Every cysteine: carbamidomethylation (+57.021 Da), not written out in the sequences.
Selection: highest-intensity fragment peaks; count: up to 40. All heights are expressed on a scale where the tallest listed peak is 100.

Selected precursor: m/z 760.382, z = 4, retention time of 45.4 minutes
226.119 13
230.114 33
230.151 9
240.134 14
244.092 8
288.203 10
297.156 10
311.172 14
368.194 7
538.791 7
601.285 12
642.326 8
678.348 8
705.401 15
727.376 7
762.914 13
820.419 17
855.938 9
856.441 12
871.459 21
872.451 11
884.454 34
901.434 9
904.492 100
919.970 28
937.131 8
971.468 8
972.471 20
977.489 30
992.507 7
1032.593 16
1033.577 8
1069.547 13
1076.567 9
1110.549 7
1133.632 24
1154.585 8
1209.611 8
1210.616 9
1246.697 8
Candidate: TQEDEKVAALDAGADDYLTKPFGVSELR
Confidence: almost certain
Could also be: -
Modified residues: none; Elemental formula: C132H208N34O48; Matched intensity: 69%; Backbone bonds with an ion: 16 of 27; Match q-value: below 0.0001; Order not shown by the fragments: T1-Q2, E3-K6, V7-A8, P21-E26, L27-R28
Labelled peaks:
mz,ion
904.492,y8
884.454,y16++
230.114,b2
977.489,y18++
919.970,y17++
1133.632,y10
972.471,b9
820.419,y14++
1032.593,y9
705.401,y12++
1069.547,y20++
762.914,y13++
856.441,y15++ isotope
288.203,y2
230.151,internal TK
855.938,y15++
901.434,b8
1154.585,y22++
937.131,y26+++
244.092,internal DAG
1246.697,y11

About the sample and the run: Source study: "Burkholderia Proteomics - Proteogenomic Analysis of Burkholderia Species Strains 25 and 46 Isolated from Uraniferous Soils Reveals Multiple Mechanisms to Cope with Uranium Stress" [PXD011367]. Sample from Burkholderia sp. H5.7(2011). Digest: trypsin. Measured on Q Exactive.